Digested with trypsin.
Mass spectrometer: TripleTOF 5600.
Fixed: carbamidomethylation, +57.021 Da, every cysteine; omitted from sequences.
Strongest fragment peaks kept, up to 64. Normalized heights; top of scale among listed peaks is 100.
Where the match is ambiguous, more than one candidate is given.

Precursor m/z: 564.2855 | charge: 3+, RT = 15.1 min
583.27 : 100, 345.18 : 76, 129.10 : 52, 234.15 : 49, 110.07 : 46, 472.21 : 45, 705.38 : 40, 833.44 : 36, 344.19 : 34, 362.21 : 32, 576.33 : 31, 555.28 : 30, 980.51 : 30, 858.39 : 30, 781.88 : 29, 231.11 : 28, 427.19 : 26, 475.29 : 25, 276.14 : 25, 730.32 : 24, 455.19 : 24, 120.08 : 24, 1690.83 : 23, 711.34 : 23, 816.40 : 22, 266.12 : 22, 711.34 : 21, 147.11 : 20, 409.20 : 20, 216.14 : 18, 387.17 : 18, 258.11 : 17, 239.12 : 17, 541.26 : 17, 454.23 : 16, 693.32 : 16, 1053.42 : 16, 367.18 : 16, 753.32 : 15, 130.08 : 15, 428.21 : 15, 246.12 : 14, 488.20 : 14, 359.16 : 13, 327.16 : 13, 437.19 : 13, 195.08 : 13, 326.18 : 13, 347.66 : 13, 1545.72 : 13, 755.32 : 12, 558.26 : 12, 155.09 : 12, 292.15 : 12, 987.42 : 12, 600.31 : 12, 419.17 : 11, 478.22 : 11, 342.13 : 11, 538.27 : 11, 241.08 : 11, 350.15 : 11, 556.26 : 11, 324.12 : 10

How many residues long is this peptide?
It contains 14 residues.

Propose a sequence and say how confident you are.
{"KSETHQFQETIQSK": "firm, 99%"}

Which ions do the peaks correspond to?
imm(H): 110.07
imm(F): 120.08
y1-H2O: 129.10
y1-NH3: 130.08
y1: 147.11
b2: 216.14
y2: 234.15
TH internal: 239.12
b5^2: 292.15
b3-H2O: 327.16
y3-H2O: 344.19
b3: 345.18
b6-NH3^2: 347.66
QET internal: 359.16
y3: 362.21
THQ internal: 367.18
b4-H2O: 428.21
y4: 475.29
b9^2: 558.26
y5: 576.33
b5: 583.27
y6: 705.38
b6: 711.34
y13^2: 781.88
y7-NH3: 816.40
y7: 833.44
y8: 980.51
y13-NH3: 1545.72

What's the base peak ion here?
That peak, m/z 583.27, is b5: the first 5 residues (KSETH), charge 1+.

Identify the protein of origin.
ABC transporter domain-containing protein (A0A5F9DK99), residues 475 to 488 (shared; other genes: 8).